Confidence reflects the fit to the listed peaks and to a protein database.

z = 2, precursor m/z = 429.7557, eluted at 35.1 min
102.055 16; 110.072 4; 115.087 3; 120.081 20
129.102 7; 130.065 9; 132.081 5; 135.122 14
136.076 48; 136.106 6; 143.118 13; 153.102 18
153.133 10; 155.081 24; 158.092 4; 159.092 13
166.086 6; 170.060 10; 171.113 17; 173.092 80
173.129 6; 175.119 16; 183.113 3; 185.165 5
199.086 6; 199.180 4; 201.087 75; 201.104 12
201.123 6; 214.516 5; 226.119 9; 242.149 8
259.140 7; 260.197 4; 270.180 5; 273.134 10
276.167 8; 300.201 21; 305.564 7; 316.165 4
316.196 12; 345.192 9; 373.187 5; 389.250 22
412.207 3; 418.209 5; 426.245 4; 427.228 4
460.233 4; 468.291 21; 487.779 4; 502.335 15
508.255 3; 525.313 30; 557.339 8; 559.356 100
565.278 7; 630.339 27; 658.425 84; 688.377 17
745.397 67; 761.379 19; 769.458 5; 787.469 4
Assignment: AEVGLLTR (confidence 0.98)
Modifications: none
Calculated monoisotopic mass: 857.4971 Da
Intensity explained: 46%
Backbone bonds with an ion: 7 of 7
Explained peaks:
102.055 16 immonium E; 110.072 4 n/a; 115.087 3 n/a; 120.081 20 n/a
129.102 7 n/a; 130.065 9 n/a; 132.081 5 n/a; 135.122 14 n/a
136.076 48 n/a; 136.106 6 n/a; 143.118 13 internal GL-CO; 153.102 18 n/a
153.133 10 n/a; 155.081 24 n/a; 158.092 4 y1-NH3; 159.092 13 n/a
166.086 6 n/a; 170.060 10 n/a; 171.113 17 internal GL; 173.092 80 a2
173.129 6 n/a; 175.119 16 y1; 183.113 3 n/a; 185.165 5 n/a
199.086 6 n/a; 199.180 4 n/a; 201.087 75 b2; 201.104 12 n/a
201.123 6 n/a; 214.516 5 n/a; 226.119 9 n/a; 242.149 8 n/a
259.140 7 y2-NH3; 260.197 4 n/a; 270.180 5 internal VGL; 273.134 10 n/a
276.167 8 y2; 300.201 21 n/a; 305.564 7 n/a; 316.165 4 n/a
316.196 12 n/a; 345.192 9 n/a; 373.187 5 n/a; 389.250 22 y3
412.207 3 n/a; 418.209 5 n/a; 426.245 4 n/a; 427.228 4 n/a
460.233 4 n/a; 468.291 21 n/a; 487.779 4 n/a; 502.335 15 y4
508.255 3 n/a; 525.313 30 n/a; 557.339 8 n/a; 559.356 100 y5
565.278 7 n/a; 630.339 27 n/a; 658.425 84 y6; 688.377 17 n/a
745.397 67 n/a; 761.379 19 n/a; 769.458 5 y7-H2O; 787.469 4 y7

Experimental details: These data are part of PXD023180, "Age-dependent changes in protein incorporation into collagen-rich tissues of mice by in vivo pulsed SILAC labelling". Species sampled: Mus musculus. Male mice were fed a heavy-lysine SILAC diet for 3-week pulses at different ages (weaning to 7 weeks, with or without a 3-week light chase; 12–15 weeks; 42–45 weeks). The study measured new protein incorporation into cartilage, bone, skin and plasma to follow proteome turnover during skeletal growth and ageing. Conditions of this sample: treatment: pulsed SILAC heavy lysine diet. For digestion, trypsin was used. How were the ions fragmented? By HCD.